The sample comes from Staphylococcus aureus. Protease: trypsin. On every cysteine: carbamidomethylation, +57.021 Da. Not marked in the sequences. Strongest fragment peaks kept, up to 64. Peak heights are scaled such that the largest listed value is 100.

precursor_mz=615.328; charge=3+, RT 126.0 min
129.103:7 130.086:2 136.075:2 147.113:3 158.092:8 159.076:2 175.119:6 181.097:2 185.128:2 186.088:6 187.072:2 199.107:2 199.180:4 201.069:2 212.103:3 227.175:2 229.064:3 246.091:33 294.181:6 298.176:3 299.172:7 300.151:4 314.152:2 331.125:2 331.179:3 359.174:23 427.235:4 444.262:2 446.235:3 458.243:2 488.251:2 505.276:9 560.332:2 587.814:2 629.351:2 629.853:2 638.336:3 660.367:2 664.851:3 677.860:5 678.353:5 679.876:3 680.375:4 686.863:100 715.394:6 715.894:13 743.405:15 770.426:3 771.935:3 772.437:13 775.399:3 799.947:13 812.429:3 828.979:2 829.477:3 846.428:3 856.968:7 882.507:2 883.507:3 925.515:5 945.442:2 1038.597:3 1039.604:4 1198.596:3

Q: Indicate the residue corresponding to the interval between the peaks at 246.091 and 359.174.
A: The gap amounts to 113.083; the matching residue is leucine or isoleucine (L/I) at residue mass 113.084.

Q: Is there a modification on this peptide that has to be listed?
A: Modifications to report: none.

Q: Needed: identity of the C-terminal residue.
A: Arginine (R).

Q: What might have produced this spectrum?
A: MNLIPTVIETTNRGER
Match probability: 0.99
Lower-ranked matches: none close

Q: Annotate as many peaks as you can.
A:
* 686.86 = y12++
* 246.09 = b2+
* 359.17 = b3+
* 743.41 = y13++
* 799.95 = y14++
* 158.09 = y1-NH3+
* 856.97 = y15++
* 175.12 = y1+
* 677.86 = y12-H2O++
* 678.35 = y12-NH3++
* 199.18 = int(LI-CO)
* 298.18 = int(PTV)
* 638.34 = y11++
* 229.06 = b2-NH3+
* 331.18 = a3+
* 882.51 = b8+
* 199.11 = int(PT)
* 587.81 = y10++
* 159.08 = int(GE-CO)
* 187.07 = int(GE)
* 227.18 = int(LI)
* 945.44 = y8-NH3+
* 181.10 = y3++
Probable second peptide in the scan: DGLAAGKGVIIADTIEAAR, 3+, precursor 614.34. Ions: y4+ 446.24, y6+ 660.37, y7+ 775.40, y8+ 846.43